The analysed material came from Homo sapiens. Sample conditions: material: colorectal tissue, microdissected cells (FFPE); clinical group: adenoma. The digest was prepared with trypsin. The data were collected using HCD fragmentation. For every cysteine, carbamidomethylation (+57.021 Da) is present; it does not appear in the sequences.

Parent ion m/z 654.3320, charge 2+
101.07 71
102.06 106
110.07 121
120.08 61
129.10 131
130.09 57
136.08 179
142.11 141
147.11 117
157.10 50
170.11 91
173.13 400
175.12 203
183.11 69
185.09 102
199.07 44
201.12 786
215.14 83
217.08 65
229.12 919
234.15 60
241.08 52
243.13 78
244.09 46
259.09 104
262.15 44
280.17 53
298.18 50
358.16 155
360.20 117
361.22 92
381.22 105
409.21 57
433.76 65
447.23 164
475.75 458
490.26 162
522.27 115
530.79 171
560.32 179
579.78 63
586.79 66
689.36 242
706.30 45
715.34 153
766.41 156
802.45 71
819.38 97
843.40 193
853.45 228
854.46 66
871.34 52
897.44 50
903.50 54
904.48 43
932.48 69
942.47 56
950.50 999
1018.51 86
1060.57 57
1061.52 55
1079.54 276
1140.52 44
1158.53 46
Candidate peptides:
#1 VEEPSIYESVR: 99%
Chemical formula: C57H90N14O21 | Precursor mass error: +6.8 ppm | Matched intensity: 57% | Bonds covered: 7 of 10 | Protein: Dual adapter for phosphotyrosine and 3-phosphotyrosine and 3-phosphoinositide (DAPP1, Q9UN19) | Organism: Homo sapiens | Stretches of unproven order: V1-E2, I6-Y7, S9-V10
Assigned peaks:
| m/z | ion |
|---|---|
| 102.06 | imm. E |
| 136.08 | imm. Y |
| 157.10 | PS-CO internal |
| 175.12 | y1 |
| 185.09 | PS internal |
| 199.07 | ES-H2O internal |
| 201.12 | a2 |
| 217.08 | ES internal |
| 229.12 | b2 |
| 241.08 | EE-H2O internal |
| 259.09 | EE internal |
| 280.17 | PSI-H2O internal |
| 298.18 | PSI internal |
| 358.16 | b3 |
| 361.22 | y3 |
| 475.75 | y8++ |
| 490.26 | y4 |
| 766.41 | y6 |
| 853.45 | y7 |
| 932.48 | y8-H2O |
| 950.50 | y8 |
| 1061.52 | y9-H2O |
| 1079.54 | y9 |